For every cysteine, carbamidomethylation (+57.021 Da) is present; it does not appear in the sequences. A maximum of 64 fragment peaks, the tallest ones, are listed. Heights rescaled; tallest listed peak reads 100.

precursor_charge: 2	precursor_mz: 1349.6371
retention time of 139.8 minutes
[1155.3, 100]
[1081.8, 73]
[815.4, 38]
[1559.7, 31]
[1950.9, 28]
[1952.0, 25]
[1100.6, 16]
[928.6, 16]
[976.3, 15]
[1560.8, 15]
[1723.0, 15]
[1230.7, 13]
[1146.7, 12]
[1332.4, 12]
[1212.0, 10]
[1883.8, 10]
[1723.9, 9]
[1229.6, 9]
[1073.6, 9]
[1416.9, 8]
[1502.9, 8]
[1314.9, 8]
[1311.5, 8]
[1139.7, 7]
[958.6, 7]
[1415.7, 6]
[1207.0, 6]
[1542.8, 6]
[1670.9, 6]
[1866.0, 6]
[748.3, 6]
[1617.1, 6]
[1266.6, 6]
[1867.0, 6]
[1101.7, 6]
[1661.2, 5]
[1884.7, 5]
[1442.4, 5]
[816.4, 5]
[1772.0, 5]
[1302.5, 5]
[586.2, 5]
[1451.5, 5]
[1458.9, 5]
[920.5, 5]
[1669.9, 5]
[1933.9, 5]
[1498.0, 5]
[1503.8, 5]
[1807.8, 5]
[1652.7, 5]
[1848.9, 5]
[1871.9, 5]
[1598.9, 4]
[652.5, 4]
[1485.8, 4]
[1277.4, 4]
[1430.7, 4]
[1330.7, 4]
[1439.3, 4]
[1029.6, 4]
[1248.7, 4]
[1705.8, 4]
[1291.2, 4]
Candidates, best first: {"YIIFPNPMYGSWEATIYNNNYK": "high"}
Modified residues: none; Chemical formula: C128H176N28O35S; Source protein: 5'-nucleotidase, lipoprotein e(P4) family protein (NWMN_0249, A0A0H3K5Z1); Protein positions: 250-271; Precursor neutral mass: 2697.260 Da; Order not shown by the fragments: Y1-I2, P5-N6, P7-M8, G10-S11, N18-K22
Interpreted peaks:
- y5, 652.5
- y6, 815.4
- y7, 928.6
- y8, 1029.6
- y9, 1100.6
- y10, 1229.6
- y11, 1415.7
- y13, 1559.7
- y14, 1723.0
- y16, 1950.9
- y18++, 1081.8
- y19++, 1155.3
- y20++, 1212.0
- b6, 748.3
- b9, 1139.7
- b13, 1598.9
- b14, 1669.9
- b16, 1883.8
- y12-NH3, 1485.8
- y13-NH3, 1542.8
- y14-NH3, 1705.8
- y16-NH3, 1933.9
- b8-H2O, 958.6
- b11-NH3, 1266.6
- b14-NH3, 1652.7
- b16-H2O, 1866.0
- b8 or y16++, 976.3
- y6 isotope, 816.4
- y9 isotope, 1101.7
- y13 isotope, 1560.8
- b14 isotope, 1670.9
- y14 isotope, 1723.9
- b16 isotope, 1884.7
- y16 isotope, 1952.0

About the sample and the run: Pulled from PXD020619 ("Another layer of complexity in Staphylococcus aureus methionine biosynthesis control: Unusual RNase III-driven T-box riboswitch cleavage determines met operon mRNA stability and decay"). Sampled organism(s): Staphylococcus aureus subsp. aureus str. Newman. Enzyme used for proteolysis: trypsin. Fragmentation type: CID. Fragment m/z values are accurate only to about 0.5.